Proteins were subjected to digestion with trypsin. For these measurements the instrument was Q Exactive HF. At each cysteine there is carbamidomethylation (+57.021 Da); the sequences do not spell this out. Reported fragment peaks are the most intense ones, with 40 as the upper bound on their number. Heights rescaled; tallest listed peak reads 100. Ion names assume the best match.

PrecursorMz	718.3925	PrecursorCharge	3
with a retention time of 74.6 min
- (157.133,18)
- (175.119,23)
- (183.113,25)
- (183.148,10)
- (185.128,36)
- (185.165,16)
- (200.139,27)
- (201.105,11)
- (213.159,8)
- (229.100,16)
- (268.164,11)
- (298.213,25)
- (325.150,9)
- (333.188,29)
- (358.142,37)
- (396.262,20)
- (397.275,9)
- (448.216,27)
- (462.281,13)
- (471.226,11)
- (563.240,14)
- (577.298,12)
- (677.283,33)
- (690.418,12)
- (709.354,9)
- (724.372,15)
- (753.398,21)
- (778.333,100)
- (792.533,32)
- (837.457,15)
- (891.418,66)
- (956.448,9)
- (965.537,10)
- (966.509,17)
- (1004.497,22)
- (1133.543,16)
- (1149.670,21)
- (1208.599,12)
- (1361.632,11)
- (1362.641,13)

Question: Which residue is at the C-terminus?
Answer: Arginine, R.

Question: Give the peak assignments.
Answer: {"175.119": "y1 +R", "333.188": "y3 +SA", "448.216": "y4 +D", "563.240": "y5 +D", "677.283": "y6 +N", "778.333": "y7 +T", "891.418": "y8 +I", "1004.497": "y9 +I", "1133.543": "y10 +E", "1361.632": "y12 +PM", "185.128": "b2 +IA", "298.213": "b3 +L", "792.533": "b8", "1149.670": "b11 +PME", "157.133": "a2", "185.165": "int LV-CO", "201.105": "int PM-CO", "213.159": "int LV", "229.100": "int PM", "268.164": "int PGI", "358.142": "int PME", "396.262": "int KPGI", "471.226": "int IPME", "1362.641": "y12 isotope"}

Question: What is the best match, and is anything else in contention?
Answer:
1) IALVKPGIPMEIITNDDSAR | 0.99
Probable co-eluting peptide: QVNQELFDMALK, charge 2, m/z 718.37; its peaks: y5 577.298, y6 724.372, y7 837.457, y10 1208.599